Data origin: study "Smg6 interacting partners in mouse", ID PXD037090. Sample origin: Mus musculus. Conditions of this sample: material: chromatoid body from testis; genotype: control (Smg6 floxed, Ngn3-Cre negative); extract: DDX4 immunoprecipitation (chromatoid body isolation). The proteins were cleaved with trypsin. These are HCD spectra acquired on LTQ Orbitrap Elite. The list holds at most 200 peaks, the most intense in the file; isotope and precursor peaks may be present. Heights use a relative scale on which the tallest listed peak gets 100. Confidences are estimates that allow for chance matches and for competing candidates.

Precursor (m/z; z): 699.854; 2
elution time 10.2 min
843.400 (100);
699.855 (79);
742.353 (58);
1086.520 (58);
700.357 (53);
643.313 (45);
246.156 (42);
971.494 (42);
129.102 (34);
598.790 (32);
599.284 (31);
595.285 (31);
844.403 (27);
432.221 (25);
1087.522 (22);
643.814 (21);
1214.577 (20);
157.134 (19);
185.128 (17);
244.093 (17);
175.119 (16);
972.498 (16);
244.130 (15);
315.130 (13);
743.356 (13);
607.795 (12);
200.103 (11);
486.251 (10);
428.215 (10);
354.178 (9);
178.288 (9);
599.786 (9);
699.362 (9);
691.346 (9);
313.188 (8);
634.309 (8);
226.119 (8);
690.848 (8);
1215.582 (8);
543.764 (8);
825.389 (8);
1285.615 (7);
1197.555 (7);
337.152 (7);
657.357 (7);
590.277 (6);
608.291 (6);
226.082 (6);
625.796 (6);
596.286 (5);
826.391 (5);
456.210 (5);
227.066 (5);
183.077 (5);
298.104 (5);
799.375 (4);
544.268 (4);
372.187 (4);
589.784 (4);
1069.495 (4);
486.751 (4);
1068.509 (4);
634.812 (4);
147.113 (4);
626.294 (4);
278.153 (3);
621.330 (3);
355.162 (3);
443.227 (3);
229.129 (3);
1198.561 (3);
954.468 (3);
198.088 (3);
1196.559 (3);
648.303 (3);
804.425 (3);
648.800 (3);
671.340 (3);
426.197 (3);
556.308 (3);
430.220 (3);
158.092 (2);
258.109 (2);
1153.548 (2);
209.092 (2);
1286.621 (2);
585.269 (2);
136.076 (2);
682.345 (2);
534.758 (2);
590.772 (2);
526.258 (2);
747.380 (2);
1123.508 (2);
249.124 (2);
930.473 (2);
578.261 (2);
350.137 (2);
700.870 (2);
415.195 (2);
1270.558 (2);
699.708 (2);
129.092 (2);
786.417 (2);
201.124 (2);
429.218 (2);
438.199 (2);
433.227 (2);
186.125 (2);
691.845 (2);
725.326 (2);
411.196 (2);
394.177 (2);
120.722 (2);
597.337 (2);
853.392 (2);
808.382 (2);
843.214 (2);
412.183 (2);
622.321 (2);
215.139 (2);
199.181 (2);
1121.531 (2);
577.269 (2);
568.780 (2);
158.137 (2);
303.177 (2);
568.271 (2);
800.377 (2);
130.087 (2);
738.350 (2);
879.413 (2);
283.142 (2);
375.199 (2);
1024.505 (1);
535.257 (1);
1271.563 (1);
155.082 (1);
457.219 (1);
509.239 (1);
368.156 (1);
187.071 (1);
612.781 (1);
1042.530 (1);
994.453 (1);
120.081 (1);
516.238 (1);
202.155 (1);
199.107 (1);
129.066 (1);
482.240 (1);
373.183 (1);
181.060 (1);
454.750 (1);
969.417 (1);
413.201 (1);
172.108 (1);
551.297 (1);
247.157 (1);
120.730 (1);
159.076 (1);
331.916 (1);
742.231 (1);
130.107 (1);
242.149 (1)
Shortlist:
#1 IAQDKTFYGEAR, probability 0.99
Modifications: none; Share of listed intensity explained: 81%; Cleavages seen: 11 of 11; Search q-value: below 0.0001; From protein: Tudor domain-containing protein 6 (Tdrd6, P61407); Organism: Mus musculus; Observed mass: 1397.693 Da; Residues whose order the peaks leave open: none
Fragment assignments: 120.081 (Imm-F); 136.076 (Imm-Y); 157.134 (a2+); 158.092 (y1-NH3+); 158.137 (a2+ M+1); 159.076 (int. GE-CO); 172.108 (int. AQ-CO); 175.119 (y1+); 185.128 (b2+); 187.071 (int. GE); 200.103 (int. AQ); 229.129 (y2-NH3+); 244.093 (int. QD); 244.130 (int. DK); 246.156 (y2+); 249.124 (int. TF); 258.109 (int. GEA); 313.188 (b3+); 315.130 (int. AQD); 350.137 (int. YGE); 372.187 (int. QDK); 375.199 (y3+); 413.201 (y7-H2O++); 415.195 (y4-NH3+); 428.215 (b4+); 429.218 (b4+ M+1); 432.221 (y4+); 433.227 (y4+ M+1); 443.227 (int. AQDK); 486.251 (y8++); 486.751 (y8++ M+1); 534.758 (y9-H2O++); 535.257 (y9-H2O++ M+1); 543.764 (y9++); 544.268 (y9++ M+1); 556.308 (b5+); 568.271 (b10-H2O++); 578.261 (y5-NH3+); 595.285 (y5+); 596.286 (y5+ M+1); 598.790 (y10-H2O++); 599.284 (y10-NH3++); 599.786 (y10-NH3++ M+1); 607.795 (y10++); 608.291 (y10++ M+1); 634.309 (y11-H2O++); 634.812 (y11-H2O++ M+1); 643.313 (y11++); 643.814 (y11++ M+1); 657.357 (b6+); 690.848 (parent-H2O++); 691.346 (parent-NH3++); 691.845 (parent-NH3++ M+1); 699.855 (parent++); 700.357 (parent++ M+1); 725.326 (y6-NH3+); 742.353 (y6+); 743.356 (y6+ M+1); 786.417 (b7-H2O+); 804.425 (b7+); 825.389 (y7-H2O+); 826.391 (y7-H2O+ M+1); 843.400 (y7+); 844.403 (y7+ M+1); 954.468 (y8-NH3+); 971.494 (y8+); 972.498 (y8+ M+1); 1024.505 (b9+); 1068.509 (y9-H2O+); 1069.495 (y9-NH3+); 1086.520 (y9+); 1087.522 (y9+ M+1); 1153.548 (b10+); 1196.559 (y10-H2O+); 1197.555 (y10-NH3+); 1198.561 (y10-NH3+ M+1); 1214.577 (y10+); 1215.582 (y10+ M+1); 1285.615 (y11+); 1286.621 (y11+ M+1)